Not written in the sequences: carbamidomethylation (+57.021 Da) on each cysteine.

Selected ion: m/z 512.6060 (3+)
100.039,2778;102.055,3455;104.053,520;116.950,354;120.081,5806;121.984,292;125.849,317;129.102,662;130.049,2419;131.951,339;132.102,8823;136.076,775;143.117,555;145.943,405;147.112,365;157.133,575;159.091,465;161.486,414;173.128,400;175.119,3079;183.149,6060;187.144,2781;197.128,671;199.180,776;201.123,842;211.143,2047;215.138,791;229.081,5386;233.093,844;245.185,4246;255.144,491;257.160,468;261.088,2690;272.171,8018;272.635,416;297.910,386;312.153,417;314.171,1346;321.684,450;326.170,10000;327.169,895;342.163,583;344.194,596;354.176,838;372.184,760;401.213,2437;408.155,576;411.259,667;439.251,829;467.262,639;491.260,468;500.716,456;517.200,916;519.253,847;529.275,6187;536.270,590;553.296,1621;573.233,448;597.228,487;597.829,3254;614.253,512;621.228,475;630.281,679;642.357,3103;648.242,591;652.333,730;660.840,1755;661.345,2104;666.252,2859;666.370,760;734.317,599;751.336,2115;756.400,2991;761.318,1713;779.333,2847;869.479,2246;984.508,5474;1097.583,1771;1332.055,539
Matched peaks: 100.04: b1; 102.06: E immonium; 175.12: y1; 229.08: b2; 255.14: y2-NH3; 272.17: y2; 314.17: a3; 321.68: y5(2+); 326.17: PLD internal; 342.16: b3; 401.21: y3; 439.25: LPLD internal; 529.28: y4; 553.30: PLDIN internal; 597.83: y10(2+); 642.36: y5; 756.40: y6; 869.48: y7; 984.51: y8; 1097.58: y9
Shortlist:
1) [+42.0106]-GELPLDINIQEPR, firm, 99%
Molecular formula: C67H110N18O23
Intensity explained: 47%
Protein: Sideroflexin-3 (SFXN3, Q9BWM7)
Organism: Homo sapiens
Measured neutral mass: 1534.796 Da

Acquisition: Source species: Homo sapiens. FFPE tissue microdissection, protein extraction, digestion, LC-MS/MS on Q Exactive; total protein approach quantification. Protease: trypsin. Fragmentation was done with HCD.